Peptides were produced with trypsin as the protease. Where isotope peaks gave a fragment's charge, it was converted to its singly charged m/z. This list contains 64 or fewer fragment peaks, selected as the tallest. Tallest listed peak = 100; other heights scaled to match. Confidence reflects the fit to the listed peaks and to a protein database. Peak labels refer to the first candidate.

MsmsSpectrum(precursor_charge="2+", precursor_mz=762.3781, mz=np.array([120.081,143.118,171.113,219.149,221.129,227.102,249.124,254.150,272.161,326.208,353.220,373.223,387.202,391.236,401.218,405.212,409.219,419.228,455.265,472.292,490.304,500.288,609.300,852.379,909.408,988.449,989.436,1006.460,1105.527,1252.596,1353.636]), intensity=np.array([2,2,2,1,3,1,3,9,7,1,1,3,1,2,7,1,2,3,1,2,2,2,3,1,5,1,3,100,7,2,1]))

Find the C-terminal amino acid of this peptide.
R = arginine.

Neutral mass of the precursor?
1522.742 Da, calculated as (m/z − 1.00728) × 2.

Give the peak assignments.
y3 +FSR (409.219); y5 +AE (609.300); y7 +NE (852.379); y8 +G (909.408); y9 +P (1006.460); y10 +V (1105.527); y11 +F (1252.596); y12 +T (1353.636); b2 +GL (171.113); b3 +T (272.161); b4 +F (419.228); y9-18 (988.449); y9-17 (989.436); b3-18 (254.150); b4-18 (401.218); b5-18 (500.288); a2 (143.118); a4 (391.236); TF-28 internal (221.129); TF internal (249.124); Imm-F (120.081)

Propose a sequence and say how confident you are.
GLTFVPGNEAEFSR (secure, 99%)

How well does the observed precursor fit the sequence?
The calculated m/z equals 762.3781; accordingly, the error equals 0.0 ppm.

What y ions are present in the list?
y3, y5, y7, y8, y9, y10, y11 and y12.

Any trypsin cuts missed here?
None present.

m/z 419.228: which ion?
The ion at m/z 419.228 is b4, corresponding to the first 4 residues (GLTF), charge 1+.